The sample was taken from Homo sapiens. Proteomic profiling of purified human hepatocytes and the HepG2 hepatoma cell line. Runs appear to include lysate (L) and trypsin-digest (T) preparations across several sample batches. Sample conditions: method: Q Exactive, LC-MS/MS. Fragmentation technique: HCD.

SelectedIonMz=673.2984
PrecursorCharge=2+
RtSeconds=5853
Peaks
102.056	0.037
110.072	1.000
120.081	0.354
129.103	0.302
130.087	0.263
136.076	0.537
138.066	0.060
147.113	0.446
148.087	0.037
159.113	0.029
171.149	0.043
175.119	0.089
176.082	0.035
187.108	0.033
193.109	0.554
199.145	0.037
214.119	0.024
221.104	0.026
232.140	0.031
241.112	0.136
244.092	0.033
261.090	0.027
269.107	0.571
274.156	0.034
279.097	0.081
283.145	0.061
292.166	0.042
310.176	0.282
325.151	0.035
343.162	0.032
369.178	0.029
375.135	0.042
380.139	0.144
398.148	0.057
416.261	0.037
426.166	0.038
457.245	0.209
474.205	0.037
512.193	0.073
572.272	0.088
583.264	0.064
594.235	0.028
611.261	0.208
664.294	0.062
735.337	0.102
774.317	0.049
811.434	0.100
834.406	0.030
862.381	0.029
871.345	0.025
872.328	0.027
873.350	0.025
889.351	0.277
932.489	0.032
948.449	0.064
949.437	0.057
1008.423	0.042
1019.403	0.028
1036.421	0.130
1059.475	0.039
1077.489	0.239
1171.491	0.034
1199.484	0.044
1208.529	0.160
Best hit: HMENVYDFYK
Match probability: 0.99
Close rivals: none close
Modifications: none
Molecular formula: C62H84N14O18S
Theoretical neutral mass: 1344.5809 Da
Backbone bonds with an ion: 9 of 9
From protein: Hydroxymethylglutaryl-CoA synthase, mitochondrial (HMGCS2, P54868)
Residues: 234-243
Protein's organism: Homo sapiens
Observed mass: 1344.582 Da
Residues whose order the peaks leave open: none
Interpreted peaks:
147.113,y1
310.176,y2
457.245,y3
572.272,y4
735.337,y5
834.406,y6
948.449,y7
1077.489,y8
1208.529,y9
269.107,b2
398.148,b3
512.193,b4
611.261,b5
889.351,b7
1036.421,b8
1199.484,b9
129.103,y1-H2O
130.087,y1-NH3
292.166,y2-H2O
1059.475,y8-H2O
380.139,b3-H2O
594.235,b5-NH3
871.345,b7-H2O
872.328,b7-NH3
1019.403,b8-NH3
241.112,a2
583.264,a5
1008.423,a8
1171.491,a9
664.294,precursor-H2O²⁺
214.119,int. NV
244.092,int. EN
261.090,int. ME
279.097,int. YD
325.151,int. ENV-H2O
343.162,int. ENV
375.135,int. MEN
426.166,int. YDF
474.205,int. MENV
102.056,immonium E
110.072,immonium H
120.081,immonium F
136.076,immonium Y